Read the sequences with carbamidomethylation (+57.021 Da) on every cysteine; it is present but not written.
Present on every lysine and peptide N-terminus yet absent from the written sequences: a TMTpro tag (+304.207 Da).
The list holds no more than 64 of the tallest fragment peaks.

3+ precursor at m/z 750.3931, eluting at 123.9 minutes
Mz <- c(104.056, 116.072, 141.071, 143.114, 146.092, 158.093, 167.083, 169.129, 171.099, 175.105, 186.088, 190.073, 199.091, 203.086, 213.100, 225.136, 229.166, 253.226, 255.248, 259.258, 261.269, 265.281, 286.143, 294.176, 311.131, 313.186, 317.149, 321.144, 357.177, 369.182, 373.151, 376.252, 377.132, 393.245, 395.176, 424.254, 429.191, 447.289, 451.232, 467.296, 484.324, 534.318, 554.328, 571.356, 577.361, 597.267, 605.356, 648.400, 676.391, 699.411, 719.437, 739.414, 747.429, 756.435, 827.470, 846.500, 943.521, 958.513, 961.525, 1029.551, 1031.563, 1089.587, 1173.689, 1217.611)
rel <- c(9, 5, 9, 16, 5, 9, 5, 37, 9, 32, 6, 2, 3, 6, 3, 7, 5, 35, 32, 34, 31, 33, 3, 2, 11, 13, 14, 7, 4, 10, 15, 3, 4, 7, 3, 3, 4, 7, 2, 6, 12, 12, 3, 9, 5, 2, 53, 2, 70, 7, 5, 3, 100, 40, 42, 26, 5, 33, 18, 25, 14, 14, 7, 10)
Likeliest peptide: AASAAAVDAGMAMAGQSPVLR
Match probability: 0.99
Competing matches: none found
Formula: C88[13C]7H162N26[15N]2O30S2
Theoretical neutral mass: 2248.1629 Da
Precursor error: -2.4 ppm
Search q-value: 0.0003
Measured neutral mass: 2248.157 Da
Specificity: one end was not made by the enzyme
Order taken from the database: P18-R21
Annotation:
158.093: y1-NH3
186.088: internal-GQ
203.086: internal-MA
313.186: internal-AAAV
357.177: internal-AAVD
376.252: b1
447.289: b2
467.296: y4-NH3
484.324: y4
534.318: b3
554.328: y5-NH3
571.356: y5
577.361: a4
605.356: b4
648.400: a5
676.391: b5
699.411: y6
719.437: a6
739.414: y7-NH3
747.429: b6
756.435: y7
827.470: y8
846.500: b7
943.521: b8-H2O
958.513: y9
961.525: b8
1029.551: y10
1089.587: b10
1217.611: y12

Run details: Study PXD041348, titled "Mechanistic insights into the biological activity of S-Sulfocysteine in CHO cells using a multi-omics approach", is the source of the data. Material from Cricetulus griseus was analysed. Recorded for this sample: run type: fraction series; strain: CHO-K1 GS; material: cells; extract: tryptic peptides, high pH reversed-phase fraction; fraction: fraction 3. Digestion enzyme: trypsin. Source instrument: timsTOF Pro.